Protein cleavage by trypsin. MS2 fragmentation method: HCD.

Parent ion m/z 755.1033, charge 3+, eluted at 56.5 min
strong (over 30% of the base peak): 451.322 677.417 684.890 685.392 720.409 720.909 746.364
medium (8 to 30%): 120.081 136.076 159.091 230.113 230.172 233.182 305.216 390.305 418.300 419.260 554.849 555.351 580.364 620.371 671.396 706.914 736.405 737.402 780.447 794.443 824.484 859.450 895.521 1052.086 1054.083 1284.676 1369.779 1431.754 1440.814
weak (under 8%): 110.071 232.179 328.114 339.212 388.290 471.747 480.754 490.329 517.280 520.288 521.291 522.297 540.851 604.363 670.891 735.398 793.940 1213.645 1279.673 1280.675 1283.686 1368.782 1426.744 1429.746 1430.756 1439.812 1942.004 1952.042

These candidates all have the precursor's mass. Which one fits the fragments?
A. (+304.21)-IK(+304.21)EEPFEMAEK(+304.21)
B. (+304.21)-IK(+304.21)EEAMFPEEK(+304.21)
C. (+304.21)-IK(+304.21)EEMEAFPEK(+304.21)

C, (+304.21)-IK(+304.21)EEMEAFPEK(+304.21).

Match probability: 99%
Assigned peaks: 120.081 F immonium | 305.216 intact tag | 339.212 y3^2 | 390.305 a1 | 418.300 b1 | 451.322 y1 | 490.329 b3^2 | 554.849 b4^2 | 555.351 b4^2 13C | 580.364 y2 | 620.371 b5^2 | 677.417 y3 | 684.890 b6^2 | 685.392 b6^2 13C | 720.409 b7^2 | 720.909 b7^2 13C | 793.940 b8^2 | 824.484 y4 | 895.521 y5 | 1368.782 b6 | 1369.779 b6 13C | 1439.812 b7 | 1440.814 b7 13C